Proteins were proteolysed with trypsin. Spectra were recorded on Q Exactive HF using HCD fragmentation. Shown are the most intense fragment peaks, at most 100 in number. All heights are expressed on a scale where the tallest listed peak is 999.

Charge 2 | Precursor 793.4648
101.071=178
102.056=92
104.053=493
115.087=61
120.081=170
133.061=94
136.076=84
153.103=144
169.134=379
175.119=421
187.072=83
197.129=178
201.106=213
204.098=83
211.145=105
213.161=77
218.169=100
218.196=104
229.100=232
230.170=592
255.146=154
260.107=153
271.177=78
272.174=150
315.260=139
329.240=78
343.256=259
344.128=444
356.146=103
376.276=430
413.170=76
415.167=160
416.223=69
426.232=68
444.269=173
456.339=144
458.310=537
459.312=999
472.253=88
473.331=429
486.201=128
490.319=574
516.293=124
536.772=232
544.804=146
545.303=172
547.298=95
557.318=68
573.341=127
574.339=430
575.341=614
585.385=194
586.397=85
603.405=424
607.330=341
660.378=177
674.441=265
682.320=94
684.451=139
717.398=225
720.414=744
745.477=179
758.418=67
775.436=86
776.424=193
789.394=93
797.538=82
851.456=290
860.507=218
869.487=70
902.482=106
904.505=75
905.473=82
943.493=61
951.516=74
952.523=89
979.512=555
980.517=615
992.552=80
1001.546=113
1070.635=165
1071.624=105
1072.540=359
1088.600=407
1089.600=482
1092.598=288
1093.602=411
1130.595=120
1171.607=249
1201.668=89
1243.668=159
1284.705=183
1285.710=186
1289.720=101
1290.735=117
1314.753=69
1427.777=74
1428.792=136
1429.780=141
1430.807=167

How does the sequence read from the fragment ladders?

The uncharged mass of the precursor at m/z 793.4648 (2+) is 1584.915 Da.

y ladder, starting at 19.018 for water plus a proton, read from the C-terminus:
y1 175.119: +156.101 = R
y2 272.174: +97.055 = P
y4 516.293: +244.119 = a gap consistent with F + P, or L/I + M
y ion 789.394: +273.101 = a gap consistent with C(+57.02) + L/I, or S + W
y ion 902.482: +113.088 = L/I
y ion 1001.546: +99.064 = V
y ion 1130.595: +129.049 = E
y ion 1243.668: +113.073 = L/I
End of the y ladder to MH+: 342.25 = L/I with the terminal +229.16

Reading from the N-terminal end, the b series starts at a proton (1.007):
b1 343.256: +342.249 = L/I with the terminal +229.16
b2 456.339: +113.083 = L/I
b3 585.385: +129.046 = E
b4 684.451: +99.066 = V
b5 797.538: +113.087 = L/I
b ion 1070.635: +273.097 = a gap consistent with C(+57.02) + L/I, or S + W
b ion 1201.668: +131.033 = M
b ion 1314.753: +113.085 = L/I
Going from the last b ion to the whole peptide (MH+ minus water): 253.16 = a gap consistent with P + R

Reading, N- to C-terminus: (+229.16)-LLEVL(273.097 Da)MLPR (unresolved stretches are given as masses). Each L may be isoleucine.

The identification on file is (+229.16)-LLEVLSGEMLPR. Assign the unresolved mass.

273.097: SGE, 273.096 by calculation
Peptide mass: 1584.911 Da (calculated).

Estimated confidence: 99%
Peak annotations: 175.119 -> y1; 272.174 -> y2; 516.293 -> y4; 789.394 -> y7; 902.482 -> y8; 1001.546 -> y9; 1130.595 -> y10; 1243.668 -> y11; 343.256 -> b1; 456.339 -> b2; 585.385 -> b3; 684.451 -> b4; 797.538 -> b5; 1070.635 -> b8; 1201.668 -> b9; 1314.753 -> b10; 255.146 -> y2-NH3; 315.260 -> a1; 102.056 -> immonium E; 104.053 -> immonium M; 230.170 -> whole tag